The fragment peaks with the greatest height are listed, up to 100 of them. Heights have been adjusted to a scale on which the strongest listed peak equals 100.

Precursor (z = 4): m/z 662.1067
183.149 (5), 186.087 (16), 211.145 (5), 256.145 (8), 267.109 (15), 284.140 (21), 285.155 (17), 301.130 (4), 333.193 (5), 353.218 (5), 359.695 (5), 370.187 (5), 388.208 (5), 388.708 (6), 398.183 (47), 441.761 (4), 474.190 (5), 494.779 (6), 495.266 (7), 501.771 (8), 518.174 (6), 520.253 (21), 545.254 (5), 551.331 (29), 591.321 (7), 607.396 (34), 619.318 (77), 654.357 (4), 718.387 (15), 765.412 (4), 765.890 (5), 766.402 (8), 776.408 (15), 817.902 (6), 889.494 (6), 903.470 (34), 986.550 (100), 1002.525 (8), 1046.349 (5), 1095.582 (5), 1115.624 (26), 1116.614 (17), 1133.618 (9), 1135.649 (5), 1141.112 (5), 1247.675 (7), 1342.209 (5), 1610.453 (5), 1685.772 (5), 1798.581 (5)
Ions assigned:
mz,ion
986.550,y8
619.318,b6
398.183,int(PWN)
903.470,b9
1115.624,b11
520.253,b5
284.140,int(PW)
285.155,int(VGQ)
186.087,int(GQ)
267.109,b2
718.387,b7
776.408,y6
1133.618,y9
256.145,int(PW-CO)
1002.525,b10
501.771,b10^2
1247.675,y10
591.321,a6
889.494,y7
388.708,y6^2
545.254,int(PWNF)
333.193,y2
211.145,int(IP)
765.890,y12^2
183.149,int(IP-CO)
388.208,b8^2
359.695,b7^2
353.218,int(PVGV)
301.130,int(WN)
Likeliest peptide: HEPVGVVGQVIPWNFPLLMQAWK, high, 99%
Error: -0.4 ppm
Share of listed intensity explained: 74%
Backbone bonds with an ion: 14 of 22
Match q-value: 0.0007
Protein match: Aldehyde dehydrogenase domain-containing protein (NEMVEDRAFT_v1g179476, A7RLS5)
Location: 179-201
Organism: Nematostella vectensis
Measured neutral mass: 2644.398 Da
Order not fixed by the main ion series: H1-E2, P3-G5, P12-W13, L18-A21, W22-K23

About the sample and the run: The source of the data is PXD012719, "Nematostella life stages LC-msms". Species: Nematostella vectensis. enzyme=trypsin. Instrument = Q Exactive. Fragments with a clear isotope pattern were recalculated as singly charged ions.